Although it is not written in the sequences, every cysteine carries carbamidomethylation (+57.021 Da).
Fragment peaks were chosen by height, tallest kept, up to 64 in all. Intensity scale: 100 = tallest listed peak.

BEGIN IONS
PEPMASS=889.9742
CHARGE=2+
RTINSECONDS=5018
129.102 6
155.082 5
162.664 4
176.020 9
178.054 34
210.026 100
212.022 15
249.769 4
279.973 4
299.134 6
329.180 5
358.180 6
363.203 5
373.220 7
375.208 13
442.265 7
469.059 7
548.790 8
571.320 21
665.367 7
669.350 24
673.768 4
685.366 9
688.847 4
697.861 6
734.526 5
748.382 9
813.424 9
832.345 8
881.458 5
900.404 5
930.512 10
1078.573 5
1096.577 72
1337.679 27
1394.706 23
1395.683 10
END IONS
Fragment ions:
373.22,y3 +PTR
571.32,y5 +PT
685.37,y6 +N
813.42,y7 +Q
1096.58,y10 +PSV
548.79,y10²⁺
1337.68,y13 +PGS
669.35,y13²⁺
1394.71,y14 +G
697.86,y14²⁺
748.38,y15²⁺ +T
442.27,b5
1078.57,y10-H2O
688.85,y14-H2O²⁺
665.37,b8-H2O
881.46,precursor-NH3²⁺
155.08,int. GP
299.13,int. GPGS
329.18,int. GLTG
Ranked matches:
1. LGLTGPGSPSVQNPTPTR, probable, 90%
Mods: none; Elemental formula: C76H127N23O26; Intensity explained: 51%; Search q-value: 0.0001; Precursor neutral mass: 1777.934 Da; Order not fixed by the main ion series: L1-L3, P6-S8, P9-V11, P14-T15, P16-R18

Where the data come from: Organism: Arabidopsis thaliana. Protease: trypsin. The data come from Q Exactive.